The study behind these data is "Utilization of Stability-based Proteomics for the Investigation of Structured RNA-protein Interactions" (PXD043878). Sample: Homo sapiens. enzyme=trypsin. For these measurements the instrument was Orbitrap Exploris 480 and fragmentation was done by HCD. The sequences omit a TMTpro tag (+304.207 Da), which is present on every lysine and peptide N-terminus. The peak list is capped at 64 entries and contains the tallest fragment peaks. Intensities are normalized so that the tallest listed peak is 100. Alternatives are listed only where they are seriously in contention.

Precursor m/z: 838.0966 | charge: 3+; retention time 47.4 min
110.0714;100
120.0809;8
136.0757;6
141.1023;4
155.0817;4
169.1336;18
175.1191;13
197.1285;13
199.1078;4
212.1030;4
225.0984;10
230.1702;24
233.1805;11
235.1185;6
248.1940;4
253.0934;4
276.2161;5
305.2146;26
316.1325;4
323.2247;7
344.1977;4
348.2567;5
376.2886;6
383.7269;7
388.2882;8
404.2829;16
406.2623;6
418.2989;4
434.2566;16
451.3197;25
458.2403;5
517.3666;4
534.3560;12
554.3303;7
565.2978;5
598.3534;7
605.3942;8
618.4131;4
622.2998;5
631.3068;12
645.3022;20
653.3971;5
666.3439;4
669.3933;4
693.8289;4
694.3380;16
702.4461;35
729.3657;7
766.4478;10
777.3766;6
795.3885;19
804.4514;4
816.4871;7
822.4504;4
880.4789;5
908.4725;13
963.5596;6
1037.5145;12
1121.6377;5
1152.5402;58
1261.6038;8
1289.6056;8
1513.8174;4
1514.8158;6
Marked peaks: [(110.0714, "Imm-H"), (120.0809, "Imm-F"), (169.1336, "internal-PV-CO"), (197.1285, "internal-PV"), (212.1030, "internal-NP"), (225.0984, "internal-DH-CO"), (235.1185, "internal-HP"), (253.0934, "internal-DH"), (305.2146, "whole tag"), (316.1325, "internal-PAM[Oxidation]"), (344.1977, "internal-PVF"), (383.7269, "y4^2"), (406.2623, "a1"), (434.2566, "b1"), (451.3197, "y1"), (458.2403, "internal-PVFN"), (534.3560, "y2-CH4SO"), (565.2978, "b2"), (598.3534, "y2"), (605.3942, "y3-CH4SO"), (645.3022, "b8^2"), (666.3439, "a3"), (669.3933, "y3"), (693.8289, "b9^2"), (694.3380, "b3"), (702.4461, "y4-CH4SO"), (766.4478, "y4"), (777.3766, "b4-H2O"), (795.3885, "b4"), (816.4871, "y5-CH4SO"), (880.4789, "y5"), (908.4725, "b5"), (963.5596, "y6-CH4SO"), (1037.5145, "b6"), (1152.5402, "b7"), (1261.6038, "a8"), (1289.6056, "b8")]
Likeliest peptide: EMETLEDHPVFNPAM[Oxidation]K
Conf.: 0.99
Chemical formula: C98[13C]14H176N22[15N]4O34S2; Calculated mass: 2511.2635 Da; Error: +1.8 ppm; Matched intensity: 74%; Bonds covered: 14 of 15; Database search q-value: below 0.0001; From protein: ATP-dependent RNA helicase DHX29 (DHX29, Q7Z478); Taxon: Homo sapiens; Order not fixed by the main ion series: V10-F11